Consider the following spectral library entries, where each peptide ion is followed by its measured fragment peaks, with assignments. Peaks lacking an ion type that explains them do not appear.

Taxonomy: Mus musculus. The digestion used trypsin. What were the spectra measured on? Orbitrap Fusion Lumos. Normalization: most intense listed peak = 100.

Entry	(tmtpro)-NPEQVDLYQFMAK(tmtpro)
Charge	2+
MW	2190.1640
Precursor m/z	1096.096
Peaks
136.077|10 [Imm-Y]  305.217|25 [tag ion]  391.264|21 [a1]  419.260|100 [b1]  451.323|43 [y1]  522.359|28 [y2]  569.259|13 [internal-PEQVD]  645.356|27 [b3]  653.404|33 [y3]  773.417|32 [b4]
800.467|23 [y4]  872.488|18 [b5]  928.525|17 [y5]  987.511|40 [b6]  1091.599|19 [y6]
Estimated confidence: 99%